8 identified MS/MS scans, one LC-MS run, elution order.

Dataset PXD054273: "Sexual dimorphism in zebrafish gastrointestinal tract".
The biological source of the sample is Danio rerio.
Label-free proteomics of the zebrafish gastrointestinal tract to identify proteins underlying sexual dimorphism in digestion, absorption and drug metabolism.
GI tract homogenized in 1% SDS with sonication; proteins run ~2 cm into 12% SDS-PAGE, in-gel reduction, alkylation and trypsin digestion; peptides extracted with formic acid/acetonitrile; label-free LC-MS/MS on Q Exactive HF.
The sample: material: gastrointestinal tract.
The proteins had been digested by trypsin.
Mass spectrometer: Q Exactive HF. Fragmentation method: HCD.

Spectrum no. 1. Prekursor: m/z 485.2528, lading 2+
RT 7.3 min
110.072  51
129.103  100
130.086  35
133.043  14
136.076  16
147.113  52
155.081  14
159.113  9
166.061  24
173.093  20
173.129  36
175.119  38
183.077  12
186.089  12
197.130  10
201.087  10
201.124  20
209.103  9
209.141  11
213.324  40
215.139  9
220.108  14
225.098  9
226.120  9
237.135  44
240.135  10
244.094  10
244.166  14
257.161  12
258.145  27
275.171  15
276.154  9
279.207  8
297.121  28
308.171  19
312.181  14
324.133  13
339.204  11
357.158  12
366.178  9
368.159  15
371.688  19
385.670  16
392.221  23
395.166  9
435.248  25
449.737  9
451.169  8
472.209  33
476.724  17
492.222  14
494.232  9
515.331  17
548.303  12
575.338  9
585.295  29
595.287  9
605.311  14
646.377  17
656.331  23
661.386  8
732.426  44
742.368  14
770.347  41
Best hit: ADHAVTVEK
Reliability: confident, 99%
Close rivals: n/a
Molecular formula: C41H68N12O15 | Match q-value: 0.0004
Fragment assignments:
immonium H	110.07
y1-H2O	129.10
y1-NH3	130.09
y1	147.11
y2-H2O	258.15
y2	276.15
internal HAV	308.17
b3	324.13
y7(2+)	392.22
b4	395.17
y8(2+)	449.74
b5	494.23
y5	575.34
b6	595.29
y6	646.38

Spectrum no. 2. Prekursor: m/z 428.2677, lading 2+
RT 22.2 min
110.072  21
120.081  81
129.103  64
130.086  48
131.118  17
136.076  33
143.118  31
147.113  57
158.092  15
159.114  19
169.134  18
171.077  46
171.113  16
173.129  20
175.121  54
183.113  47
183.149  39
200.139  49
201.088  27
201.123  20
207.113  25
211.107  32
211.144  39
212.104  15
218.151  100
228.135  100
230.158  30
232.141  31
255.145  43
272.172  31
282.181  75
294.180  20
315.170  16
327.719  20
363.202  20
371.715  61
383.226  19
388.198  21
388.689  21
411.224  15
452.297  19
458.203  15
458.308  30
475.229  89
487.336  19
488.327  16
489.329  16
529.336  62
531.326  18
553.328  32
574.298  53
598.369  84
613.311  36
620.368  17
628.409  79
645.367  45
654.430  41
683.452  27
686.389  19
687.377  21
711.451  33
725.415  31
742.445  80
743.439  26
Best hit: LNVTPLAK
Reliability: confident, 99%
Close rivals: n/a
Molecular formula: C39H70N10O11 | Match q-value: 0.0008
Fragment assignments:
y1-H2O	129.10
y1-NH3	130.09
y1	147.11
a2	200.14
y2-NH3	201.12
b2-NH3	211.11
y2	218.15
b2	228.14
internal PLA	282.18
b4-NH3	411.22
y5	529.34
y6	628.41
y7-NH3	725.42
y7	742.45
Likely co-fragmented peptide: RIVTQLVNEGR, 3+, precursor 428.92. Ions: y1 175.12, y2 232.14, y4 475.23, y5 574.30, b5 598.37, y6 687.38, b6 711.45

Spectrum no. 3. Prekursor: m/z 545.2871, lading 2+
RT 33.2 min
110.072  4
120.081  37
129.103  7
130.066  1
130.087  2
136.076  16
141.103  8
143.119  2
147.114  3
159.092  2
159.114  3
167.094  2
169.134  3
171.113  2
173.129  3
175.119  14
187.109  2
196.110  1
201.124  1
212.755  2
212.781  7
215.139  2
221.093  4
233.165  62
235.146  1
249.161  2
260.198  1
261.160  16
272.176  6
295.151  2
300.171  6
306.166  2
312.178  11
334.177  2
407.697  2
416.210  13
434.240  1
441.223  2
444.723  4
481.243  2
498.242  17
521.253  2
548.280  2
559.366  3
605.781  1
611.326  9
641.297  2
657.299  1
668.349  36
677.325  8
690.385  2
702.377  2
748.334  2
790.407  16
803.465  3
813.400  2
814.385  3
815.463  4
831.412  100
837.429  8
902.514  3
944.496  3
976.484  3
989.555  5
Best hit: IWIENTTGR
Reliability: fairly confident, 90%
Close rivals: n/a
Molecular formula: C48H76N14O15 | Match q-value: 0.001
Fragment assignments:
immonium W	159.09
y1	175.12
a2	272.18
b2	300.17
y4	434.24
y5	548.28
y6	677.33
y7	790.41
y8	976.48
Likely co-fragmented peptide: FIYGLGEHR, 2+, precursor 546.29. Ions: b2 261.16, y2 312.18, y3 441.22, b4 481.24, y4 498.24, y5 611.33, y6 668.35, y7 831.41, y8 944.50

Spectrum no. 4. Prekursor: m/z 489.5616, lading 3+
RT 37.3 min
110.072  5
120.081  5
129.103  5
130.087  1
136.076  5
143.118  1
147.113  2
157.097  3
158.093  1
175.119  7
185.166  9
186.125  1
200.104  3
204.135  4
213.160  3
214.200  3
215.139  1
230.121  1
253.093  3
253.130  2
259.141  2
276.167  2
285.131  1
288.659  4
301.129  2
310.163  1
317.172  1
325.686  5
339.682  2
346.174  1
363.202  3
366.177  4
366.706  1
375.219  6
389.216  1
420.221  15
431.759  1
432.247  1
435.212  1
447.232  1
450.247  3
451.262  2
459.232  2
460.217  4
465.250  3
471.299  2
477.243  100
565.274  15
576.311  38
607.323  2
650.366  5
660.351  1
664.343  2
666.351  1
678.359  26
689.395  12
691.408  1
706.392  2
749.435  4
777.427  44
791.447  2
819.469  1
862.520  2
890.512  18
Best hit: YHFHSESFLDGK
Reliability: fairly confident, 90%
Close rivals: n/a
Molecular formula: C68H91N17O20 | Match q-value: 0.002
Fragment assignments:
immonium H	110.07
immonium F	120.08
y1-H2O	129.10
y1-NH3	130.09
immonium Y	136.08
y1	147.11
y2-H2O	186.13
y2	204.14
b2	301.13
y4	432.25
y6	666.35

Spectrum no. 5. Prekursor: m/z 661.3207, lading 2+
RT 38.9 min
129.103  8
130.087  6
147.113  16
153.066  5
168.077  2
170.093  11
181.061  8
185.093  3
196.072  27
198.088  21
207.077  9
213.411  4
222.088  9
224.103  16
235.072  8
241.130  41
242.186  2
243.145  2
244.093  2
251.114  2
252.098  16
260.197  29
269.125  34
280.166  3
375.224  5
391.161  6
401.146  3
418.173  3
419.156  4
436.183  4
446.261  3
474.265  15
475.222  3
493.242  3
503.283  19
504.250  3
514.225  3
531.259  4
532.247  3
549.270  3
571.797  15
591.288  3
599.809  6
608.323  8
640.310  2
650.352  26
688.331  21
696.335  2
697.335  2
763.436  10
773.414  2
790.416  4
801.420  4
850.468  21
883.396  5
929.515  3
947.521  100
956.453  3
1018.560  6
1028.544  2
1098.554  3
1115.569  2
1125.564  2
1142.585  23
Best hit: ESDTVELC[Carbamidomethyl]GALK
Reliability: fairly confident, 90%
Close rivals: n/a
Molecular formula: C54H92N14O22S | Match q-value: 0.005
Fragment assignments:
y1-H2O	129.10
y1-NH3	130.09
y1	147.11
y2-H2O	242.19
y2	260.20
y5-NH3	531.26
y7	790.42

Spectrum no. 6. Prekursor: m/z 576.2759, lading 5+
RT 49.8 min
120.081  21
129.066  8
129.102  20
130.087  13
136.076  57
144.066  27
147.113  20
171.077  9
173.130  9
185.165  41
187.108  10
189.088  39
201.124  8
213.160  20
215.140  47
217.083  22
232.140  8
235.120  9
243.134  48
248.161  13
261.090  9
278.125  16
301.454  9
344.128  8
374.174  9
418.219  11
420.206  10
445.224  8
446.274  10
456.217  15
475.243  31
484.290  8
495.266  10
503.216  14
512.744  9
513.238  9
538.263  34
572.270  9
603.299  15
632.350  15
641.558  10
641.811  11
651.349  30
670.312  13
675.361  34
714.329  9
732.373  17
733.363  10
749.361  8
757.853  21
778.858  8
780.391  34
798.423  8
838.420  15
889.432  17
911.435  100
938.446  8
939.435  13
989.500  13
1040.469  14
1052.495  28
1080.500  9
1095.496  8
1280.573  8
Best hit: DTVSSGNHIHYQFSVTDGSLTM[Oxidation]HVTK
Reliability: fairly confident, 90%
Close rivals: n/a
Molecular formula: C123H189N35O43S | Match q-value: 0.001
Fragment assignments:
immonium F	120.08
y1-H2O	129.10
y1-NH3	130.09
immonium Y	136.08
y1	147.11
a2	189.09
b2	217.08
y2	248.16
b9(2+)	456.22
y4	484.29
y9(2+)	495.27
y11(2+)	603.30
b12(2+)	670.31
y6	732.37
b9	911.44
y9	989.50

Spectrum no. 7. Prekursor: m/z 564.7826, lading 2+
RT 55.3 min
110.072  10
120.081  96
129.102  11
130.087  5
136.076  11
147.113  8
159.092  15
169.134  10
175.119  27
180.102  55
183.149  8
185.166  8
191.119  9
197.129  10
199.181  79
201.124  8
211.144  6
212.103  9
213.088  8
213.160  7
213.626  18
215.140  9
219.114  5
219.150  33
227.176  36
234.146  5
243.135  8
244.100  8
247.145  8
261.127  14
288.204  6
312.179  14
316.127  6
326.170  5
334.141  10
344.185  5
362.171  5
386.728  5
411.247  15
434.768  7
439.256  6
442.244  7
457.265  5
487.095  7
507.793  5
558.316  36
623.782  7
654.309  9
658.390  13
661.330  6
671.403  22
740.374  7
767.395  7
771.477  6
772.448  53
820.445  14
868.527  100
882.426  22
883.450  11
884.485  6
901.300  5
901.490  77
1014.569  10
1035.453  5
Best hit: FVDLSFADSK
Reliability: confident, 99%
Close rivals: n/a
Molecular formula: C52H77N11O17 | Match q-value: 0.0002
Fragment assignments:
immonium F	120.08
y1-H2O	129.10
y1-NH3	130.09
y1	147.11
a2	219.15
y2	234.15
b2	247.15
b3	362.17
y6	654.31
y7	767.40
y8	882.43
Likely co-fragmented peptide: LLETLFVHR, 2+, precursor 564.33. Ions: y1 175.12, b2 227.18, y2 312.18, y3 411.25, b4 457.27, y4 558.32, y5 671.40, y6 772.45, y7 901.49

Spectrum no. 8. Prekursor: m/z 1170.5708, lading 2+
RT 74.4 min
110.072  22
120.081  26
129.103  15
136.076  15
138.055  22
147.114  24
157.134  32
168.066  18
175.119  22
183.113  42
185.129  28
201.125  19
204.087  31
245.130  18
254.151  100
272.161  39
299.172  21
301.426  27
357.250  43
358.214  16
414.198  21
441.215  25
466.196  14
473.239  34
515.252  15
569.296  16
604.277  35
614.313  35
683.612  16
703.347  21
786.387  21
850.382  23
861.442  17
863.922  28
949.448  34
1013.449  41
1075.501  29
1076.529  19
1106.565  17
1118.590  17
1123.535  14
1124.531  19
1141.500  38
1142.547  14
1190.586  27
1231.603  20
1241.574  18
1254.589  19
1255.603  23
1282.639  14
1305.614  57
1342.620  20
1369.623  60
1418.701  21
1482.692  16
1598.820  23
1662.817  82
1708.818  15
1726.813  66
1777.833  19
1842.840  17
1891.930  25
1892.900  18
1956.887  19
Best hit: VTAINDPFIDLQYM[Oxidation]VYM[Oxidation]FK
Reliability: confident, 99%
Close rivals: n/a
Molecular formula: C109H162N22O31S2 | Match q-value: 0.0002
Fragment assignments:
immonium F	120.08
y1-H2O	129.10
immonium Y	136.08
y1	147.11
b2-H2O	183.11
b2	201.13
b3-H2O	254.15
b3	272.16
internal AIN	299.17
internal PFI	358.21
internal AIND	414.20
y3	441.22
internal DPFI	473.24
y4	604.28
b6	614.31
y5	703.35
y6-CH4SO	786.39
y6	850.38
y13(2+)	863.92
y7-CH4SO	949.45
y7	1013.45
y8	1141.50
y9-CH4SO	1190.59
y9	1254.59
y9+i	1255.60
y10-CH4SO	1305.61
y10	1369.62
y11-CH4SO	1418.70
y11	1482.69
y13-CH4SO	1662.82
y13-H2O	1708.82
y13	1726.81